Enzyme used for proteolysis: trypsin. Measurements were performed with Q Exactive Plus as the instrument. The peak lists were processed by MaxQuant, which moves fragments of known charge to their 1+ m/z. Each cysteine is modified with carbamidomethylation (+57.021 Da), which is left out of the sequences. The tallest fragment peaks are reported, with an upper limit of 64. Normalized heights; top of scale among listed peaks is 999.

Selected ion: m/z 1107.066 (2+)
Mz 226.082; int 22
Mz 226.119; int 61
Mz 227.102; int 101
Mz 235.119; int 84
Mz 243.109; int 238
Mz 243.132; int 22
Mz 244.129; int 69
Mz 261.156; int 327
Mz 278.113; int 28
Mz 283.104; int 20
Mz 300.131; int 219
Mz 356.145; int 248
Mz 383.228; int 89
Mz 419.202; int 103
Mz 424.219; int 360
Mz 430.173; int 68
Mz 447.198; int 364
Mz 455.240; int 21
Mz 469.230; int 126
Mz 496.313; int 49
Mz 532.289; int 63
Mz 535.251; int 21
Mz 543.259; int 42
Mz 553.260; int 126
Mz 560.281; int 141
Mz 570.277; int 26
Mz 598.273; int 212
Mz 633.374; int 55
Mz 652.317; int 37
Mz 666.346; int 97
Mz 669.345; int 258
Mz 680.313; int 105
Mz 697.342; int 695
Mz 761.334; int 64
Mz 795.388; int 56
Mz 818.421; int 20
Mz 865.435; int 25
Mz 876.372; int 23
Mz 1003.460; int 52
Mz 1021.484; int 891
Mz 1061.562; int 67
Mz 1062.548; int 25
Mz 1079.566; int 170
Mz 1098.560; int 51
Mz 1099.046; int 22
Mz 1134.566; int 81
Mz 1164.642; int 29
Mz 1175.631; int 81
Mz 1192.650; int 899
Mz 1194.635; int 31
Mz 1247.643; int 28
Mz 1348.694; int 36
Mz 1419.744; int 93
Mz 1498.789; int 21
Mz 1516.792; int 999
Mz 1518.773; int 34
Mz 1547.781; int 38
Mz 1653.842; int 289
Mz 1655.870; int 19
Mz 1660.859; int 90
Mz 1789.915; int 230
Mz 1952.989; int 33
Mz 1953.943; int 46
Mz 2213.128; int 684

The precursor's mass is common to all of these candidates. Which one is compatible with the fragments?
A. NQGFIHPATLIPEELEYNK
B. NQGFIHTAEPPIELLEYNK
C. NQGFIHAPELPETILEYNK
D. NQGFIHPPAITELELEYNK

Chosen: A (NQGFIHPATLIPEELEYNK). Matched ions (b and y): 24 for A, 15 for B, 17 for C and 17 for D.

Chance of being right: 99%
Identified fragments: 261.156 y(2), 424.219 y(3), 553.260 y(4), 666.346 y(5), 795.388 y(6), 1021.484 y(8), 1134.566 y(9), 1247.643 y(10), 1348.694 y(11), 1419.744 y(12), 1516.792 y(13), 1653.842 y(14), 243.109 b(2), 300.131 b(3), 447.198 b(4), 560.281 b(5), 697.342 b(6), 865.435 b(8), 1079.566 b(10), 1192.650 b(11), 1547.781 b(14), 1660.859 b(15), 1789.915 b(16), 1952.989 b(17), 244.129 y(2)-NH3, 535.251 y(4)-H2O, 1003.460 y(8)-H2O, 1498.789 y(13)-H2O, 818.421 y(14)-H2O²⁺, 226.082 b(2)-NH3, 283.104 b(3)-NH3, 430.173 b(4)-NH3, 543.259 b(5)-NH3, 680.313 b(6)-NH3, 1061.562 b(10)-H2O, 1062.548 b(10)-NH3, 1175.631 b(11)-NH3, 419.202 a(4), 532.289 a(5), 669.345 a(6), 1098.560 precursor-NH3²⁺, 2213.128 precursor, 227.102 internal PE, 235.119 internal HP, 243.132 internal EL, 278.113 internal YN, 356.145 internal PEE, 383.228 internal PATL, 455.240 internal GFIH, 469.230 internal IPEE, 496.313 internal PATLI, 598.273 internal PEELE, 761.334 internal PEELEY